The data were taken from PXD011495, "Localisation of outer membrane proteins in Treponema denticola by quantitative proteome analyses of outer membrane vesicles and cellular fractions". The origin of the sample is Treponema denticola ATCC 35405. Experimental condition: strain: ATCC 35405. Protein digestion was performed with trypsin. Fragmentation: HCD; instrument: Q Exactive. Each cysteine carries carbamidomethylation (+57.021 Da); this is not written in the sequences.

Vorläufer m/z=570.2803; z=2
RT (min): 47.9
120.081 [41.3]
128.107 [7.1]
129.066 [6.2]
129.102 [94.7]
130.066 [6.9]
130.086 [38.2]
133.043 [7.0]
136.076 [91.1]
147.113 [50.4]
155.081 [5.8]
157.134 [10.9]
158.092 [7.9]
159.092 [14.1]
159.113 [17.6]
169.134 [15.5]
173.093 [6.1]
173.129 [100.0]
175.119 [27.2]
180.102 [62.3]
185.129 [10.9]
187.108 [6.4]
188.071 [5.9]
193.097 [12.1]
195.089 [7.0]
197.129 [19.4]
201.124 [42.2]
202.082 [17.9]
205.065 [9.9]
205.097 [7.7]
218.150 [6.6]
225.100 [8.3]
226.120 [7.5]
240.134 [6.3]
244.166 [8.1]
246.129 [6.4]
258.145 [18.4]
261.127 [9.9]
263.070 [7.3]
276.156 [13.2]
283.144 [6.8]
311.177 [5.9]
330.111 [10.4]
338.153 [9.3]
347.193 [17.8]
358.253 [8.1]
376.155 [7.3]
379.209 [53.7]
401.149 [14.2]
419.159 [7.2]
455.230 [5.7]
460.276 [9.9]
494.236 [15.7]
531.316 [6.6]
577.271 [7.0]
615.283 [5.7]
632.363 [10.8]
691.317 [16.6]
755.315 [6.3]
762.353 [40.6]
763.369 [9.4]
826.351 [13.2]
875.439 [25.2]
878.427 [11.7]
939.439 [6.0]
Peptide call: SIIANM(+15.99)N(+0.98)GFR, probable, 90%
Modifications: oxidation on M6 and deamidation on N7 | Calculated monoisotopic mass: 1138.5441 Da | Explained intensity: 34% | Cleavages seen: 6 of 9 | Order not fixed by the main ion series: S1-I2, N5-M6, G8-F9
Marked peaks: 120.081 [imm(F)], 158.092 [y1-NH3], 173.129 [a2], 175.119 [y1], 201.124 [b2], 379.209 [y3], 494.236 [y4], 577.271 [y5-CH4SO], 691.317 [y6-CH4SO], 755.315 [y6], 762.353 [y7-CH4SO], 826.351 [y7], 875.439 [y8-CH4SO], 939.439 [y8]
Probably mixed in: LM(+15.99)DMTALAEK/2 at m/z 569.78, with 147.113 [y1], 261.127 [b2], 276.156 [y2], 347.193 [y3], 376.155 [b3], 460.276 [y4], 531.316 [y5], 632.363 [y6], 878.427 [y8]